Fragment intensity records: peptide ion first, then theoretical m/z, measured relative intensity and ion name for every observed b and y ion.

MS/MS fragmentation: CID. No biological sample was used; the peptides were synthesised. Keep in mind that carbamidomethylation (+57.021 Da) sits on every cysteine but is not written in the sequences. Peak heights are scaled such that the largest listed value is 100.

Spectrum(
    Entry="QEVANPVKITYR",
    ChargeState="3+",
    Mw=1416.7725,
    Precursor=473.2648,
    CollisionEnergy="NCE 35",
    peakList=[(175.119,1,"y1"),(220.119,1,"y3^2+"),(258.108,3,"b2"),(276.661,2,"y4^2+"),(338.182,18,"y2"),(340.708,21,"y5^2+"),(357.177,10,"b3"),(390.242,1,"y6^2+"),(438.769,100,"y7^2+"),(439.230,56,"y3"),(490.282,1,"b9^2+"),(495.790,67,"y8^2+"),(531.309,90,"y9^2+"),(542.257,1,"b5"),(552.314,26,"y4"),(580.843,86,"y10^2+"),(622.338,1,"b11^2+"),(639.310,1,"b6"),(645.364,5,"y11^2+"),(680.409,25,"y5"),(738.378,1,"b7"),(779.477,1,"y6"),(866.473,1,"b8"),(876.530,1,"y7"),(979.557,1,"b9")]
)

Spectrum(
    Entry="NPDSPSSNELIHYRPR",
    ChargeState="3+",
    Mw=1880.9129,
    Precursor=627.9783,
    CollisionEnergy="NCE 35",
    peakList=[(212.103,3,"b2"),(272.172,1,"y2"),(296.172,1,"y4^2+"),(327.130,2,"b3"),(364.701,1,"y5^2+"),(414.162,6,"b4"),(421.243,4,"y6^2+"),(428.273,2,"y3"),(477.785,4,"y7^2+"),(511.215,2,"b5"),(591.336,6,"y4"),(598.247,5,"b6"),(599.328,5,"y9^2+"),(642.844,4,"y10^2+"),(646.299,1,"b12^2+"),(685.279,1,"b7"),(686.360,9,"y11^2+"),(727.831,2,"b13^2+"),(728.395,1,"y5"),(734.886,93,"y12^2+"),(778.402,100,"y13^2+"),(799.322,2,"b8"),(805.882,2,"b14^2+"),(835.916,37,"y14^2+"),(841.479,1,"y6"),(854.408,1,"b15^2+"),(884.442,9,"y15^2+"),(928.364,1,"b9"),(954.563,8,"y7"),(1041.448,2,"b10"),(1083.606,1,"y8"),(1154.532,1,"b11"),(1197.649,1,"y9"),(1284.681,1,"y10")]
)

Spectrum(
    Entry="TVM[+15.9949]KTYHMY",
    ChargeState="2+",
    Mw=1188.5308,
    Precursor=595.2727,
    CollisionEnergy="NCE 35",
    peakList=[(182.081,4,"y1"),(201.123,11,"b2"),(289.154,1,"b5^2+"),(307.126,1,"y4^2+"),(313.122,21,"y2"),(348.159,7,"b3"),(357.649,1,"y5^2+"),(439.215,29,"b7^2+"),(450.181,12,"y3"),(476.254,4,"b4"),(495.215,100,"y7^2+"),(504.736,66,"b8^2+"),(544.749,11,"y8^2+"),(577.301,9,"b5"),(613.244,9,"y4"),(714.292,19,"y5"),(740.365,5,"b6"),(842.387,20,"y6"),(877.424,36,"b7"),(989.422,34,"y7"),(1008.464,5,"b8"),(1088.490,1,"y8")]
)

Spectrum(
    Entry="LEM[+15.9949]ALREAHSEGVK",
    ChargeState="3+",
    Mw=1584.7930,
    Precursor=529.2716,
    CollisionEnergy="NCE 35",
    peakList=[(152.105,1,"y3^2+"),(216.626,1,"y4^2+"),(243.134,10,"b2"),(246.181,1,"y2"),(260.142,1,"y5^2+"),(303.203,4,"y3"),(328.672,7,"y6^2+"),(364.190,16,"y7^2+"),(365.699,2,"b6^2+"),(390.169,3,"b3"),(428.712,2,"y8^2+"),(430.221,3,"b7^2+"),(432.245,1,"y4"),(461.206,3,"b4"),(465.739,3,"b8^2+"),(506.762,11,"y9^2+"),(519.277,16,"y5"),(534.269,1,"b9^2+"),(563.304,9,"y10^2+"),(574.291,1,"b5"),(577.785,3,"b10^2+"),(598.823,26,"y11^2+"),(642.306,8,"b11^2+"),(656.336,11,"y6"),(670.817,14,"b12^2+"),(672.340,100,"y12^2+"),(720.351,25,"b13^2+"),(727.373,6,"y7"),(730.392,2,"b6"),(736.862,41,"y13^2+"),(856.416,2,"y8"),(859.434,6,"b7"),(930.471,4,"b8"),(1067.530,1,"b9"),(1125.601,1,"y10")]
)

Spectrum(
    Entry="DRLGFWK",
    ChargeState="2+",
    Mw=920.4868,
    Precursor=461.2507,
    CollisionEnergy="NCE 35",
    peakList=[(147.113,8,"y1"),(221.624,1,"b4^2+"),(269.145,1,"y4^2+"),(272.135,4,"b2"),(295.158,1,"b5^2+"),(333.192,8,"y2"),(385.219,2,"b3"),(388.198,2,"b6^2+"),(403.737,100,"y6^2+"),(442.241,4,"b4"),(480.261,2,"y3"),(537.282,4,"y4"),(589.309,31,"b5"),(650.366,7,"y5"),(775.389,53,"b6"),(806.467,1,"y6")]
)

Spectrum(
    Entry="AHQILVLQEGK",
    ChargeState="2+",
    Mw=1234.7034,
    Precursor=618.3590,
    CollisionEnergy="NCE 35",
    peakList=[(204.134,4,"y2"),(209.103,43,"b2"),(333.177,6,"y3"),(337.162,36,"b3"),(337.198,36,"y6^2+"),(388.245,1,"b7^2+"),(450.246,24,"b4"),(450.282,24,"y8^2+"),(452.274,1,"b8^2+"),(461.235,16,"y4"),(514.311,1,"y9^2+"),(545.306,1,"b10^2+"),(563.330,26,"b5"),(574.320,30,"y5"),(582.840,26,"y10^2+"),(662.398,28,"b6"),(673.388,34,"y6"),(775.482,20,"b7"),(786.472,51,"y7"),(899.556,65,"y8"),(903.541,9,"b8"),(1027.615,100,"y9"),(1032.584,14,"b9"),(1089.605,4,"b10")]
)

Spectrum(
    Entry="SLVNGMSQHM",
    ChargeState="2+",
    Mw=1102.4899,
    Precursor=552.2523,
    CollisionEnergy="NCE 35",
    peakList=[(201.123,31,"b2"),(287.117,7,"y2"),(300.192,21,"b3"),(317.128,1,"y5^2+"),(345.639,1,"y6^2+"),(402.660,2,"y7^2+"),(414.235,12,"b4"),(415.176,7,"y3"),(452.194,67,"y8^2+"),(471.256,5,"b5"),(477.727,11,"b9^2+"),(502.208,53,"y4"),(508.736,5,"y9^2+"),(602.297,14,"b6"),(633.248,15,"y5"),(689.329,3,"b7"),(690.270,48,"y6"),(804.313,100,"y7"),(817.387,4,"b8"),(903.381,59,"y8"),(954.446,3,"b9"),(1016.465,1,"y9")]
)